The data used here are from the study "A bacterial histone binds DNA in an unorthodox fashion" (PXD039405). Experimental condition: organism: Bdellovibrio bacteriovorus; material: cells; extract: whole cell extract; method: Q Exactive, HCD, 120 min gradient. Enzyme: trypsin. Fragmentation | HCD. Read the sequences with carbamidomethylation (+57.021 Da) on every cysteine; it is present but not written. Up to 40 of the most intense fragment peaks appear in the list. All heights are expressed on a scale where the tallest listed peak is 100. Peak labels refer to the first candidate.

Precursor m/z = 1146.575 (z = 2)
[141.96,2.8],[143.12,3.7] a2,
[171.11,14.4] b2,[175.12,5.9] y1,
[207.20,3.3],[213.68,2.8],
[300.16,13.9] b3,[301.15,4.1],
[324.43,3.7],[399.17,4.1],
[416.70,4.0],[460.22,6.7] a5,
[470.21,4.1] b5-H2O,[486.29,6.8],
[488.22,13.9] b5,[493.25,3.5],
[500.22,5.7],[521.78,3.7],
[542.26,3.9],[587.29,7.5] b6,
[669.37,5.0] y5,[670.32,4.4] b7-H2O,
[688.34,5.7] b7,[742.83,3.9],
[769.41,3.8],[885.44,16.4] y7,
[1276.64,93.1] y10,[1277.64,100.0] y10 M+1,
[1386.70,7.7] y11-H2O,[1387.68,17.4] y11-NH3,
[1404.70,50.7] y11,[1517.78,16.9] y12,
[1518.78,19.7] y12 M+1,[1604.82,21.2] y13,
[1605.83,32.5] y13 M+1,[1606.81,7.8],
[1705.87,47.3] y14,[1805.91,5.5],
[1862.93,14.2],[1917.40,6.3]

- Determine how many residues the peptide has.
  Peptide length = 20 residues.

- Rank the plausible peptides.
  AVEMGVTSIQPFFSEFSFLR
Probability correct: 99%

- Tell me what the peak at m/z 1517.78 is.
  m/z 1517.78 is assigned as y12, that is, the last 12 residues (IQPFFSEFSFLR), charge 1+.